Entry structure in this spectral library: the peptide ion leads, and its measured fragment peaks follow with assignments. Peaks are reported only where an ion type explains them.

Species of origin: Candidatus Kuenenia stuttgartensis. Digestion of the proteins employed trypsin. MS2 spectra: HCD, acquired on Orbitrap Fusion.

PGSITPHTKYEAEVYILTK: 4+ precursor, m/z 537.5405
129.103 266 y(1)-H2O
130.087 127 y(1)-NH3
136.077 751 imm Y
147.114 313 y(1)
155.082 204 b(2)
230.151 178 y(2)-H2O
242.115 227 b(3)
248.162 623 y(2)
327.205 146 a(4)
337.189 102 b(4)-H2O
355.200 106 b(4)
361.246 609 y(3)
438.237 170 b(5)-H2O
456.248 170 b(5)
474.331 521 y(4)
637.396 999 y(5)
697.345 162 b(13)-H2O^2
706.350 274 b(13)^2
706.851 330 b(13)^2 13C
736.464 481 y(6)
755.885 161 b(14)^2
756.388 170 b(14)^2 13C
865.507 175 y(7)
936.545 105 y(8)
Assignment confidence: firm